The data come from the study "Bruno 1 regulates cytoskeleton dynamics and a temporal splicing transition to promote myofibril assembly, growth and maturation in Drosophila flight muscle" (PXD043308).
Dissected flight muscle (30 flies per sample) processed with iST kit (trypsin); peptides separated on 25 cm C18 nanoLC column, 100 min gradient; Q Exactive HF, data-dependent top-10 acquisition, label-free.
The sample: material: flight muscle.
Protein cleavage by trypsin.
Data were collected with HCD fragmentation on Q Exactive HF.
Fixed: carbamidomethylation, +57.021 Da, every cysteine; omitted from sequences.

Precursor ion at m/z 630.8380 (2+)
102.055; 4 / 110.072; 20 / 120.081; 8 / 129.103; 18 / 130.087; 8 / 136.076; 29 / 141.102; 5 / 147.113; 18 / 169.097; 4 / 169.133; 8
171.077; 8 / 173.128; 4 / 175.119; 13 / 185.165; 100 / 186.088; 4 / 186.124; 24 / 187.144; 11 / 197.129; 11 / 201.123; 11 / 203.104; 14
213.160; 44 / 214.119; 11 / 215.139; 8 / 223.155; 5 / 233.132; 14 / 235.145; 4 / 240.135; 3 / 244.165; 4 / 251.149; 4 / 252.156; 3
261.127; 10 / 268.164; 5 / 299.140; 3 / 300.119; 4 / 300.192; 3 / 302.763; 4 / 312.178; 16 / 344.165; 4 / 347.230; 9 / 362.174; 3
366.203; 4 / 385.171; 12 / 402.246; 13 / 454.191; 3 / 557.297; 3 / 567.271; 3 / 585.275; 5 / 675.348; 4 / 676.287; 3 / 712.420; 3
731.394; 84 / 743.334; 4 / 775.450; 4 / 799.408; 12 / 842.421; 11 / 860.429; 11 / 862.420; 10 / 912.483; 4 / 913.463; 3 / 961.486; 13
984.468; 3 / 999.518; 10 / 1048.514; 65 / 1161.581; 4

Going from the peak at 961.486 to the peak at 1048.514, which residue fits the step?
They sit 87.028 apart, and that matches serine (S) (residue mass 87.032).

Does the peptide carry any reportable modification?
Modifications to report: none.

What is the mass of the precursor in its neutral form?
The m/z less the proton mass (1.00728), all multiplied by 2, is 1259.661 Da.

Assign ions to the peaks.
y1 (147.113) | y3 (347.230) | y7 (731.394) | y7 2+ (366.203) | y8 (860.429) | y9 (961.486) | y10 (1048.514) | b2 (213.160) | b3 (300.192) | y1-H2O (129.103) | y1-NH3 (130.087) | y8-H2O (842.421) | a2 (185.165) | internal LS-CO (173.128) | internal LS (201.123) | internal PTAD (385.171) | Imm-E (102.055)

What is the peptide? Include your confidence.
VLSTEPTADSIK 99%

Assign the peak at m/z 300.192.
The peak at m/z 300.192 belongs to b3, i.e. the first 3 residues (VLS), charge 1+.

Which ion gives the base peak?
That's a2 at m/z 185.165, in other words the first 2 residues (VL), charge 1+, minus CO.

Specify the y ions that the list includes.
y1, y3, y7, y8, y9 and y10.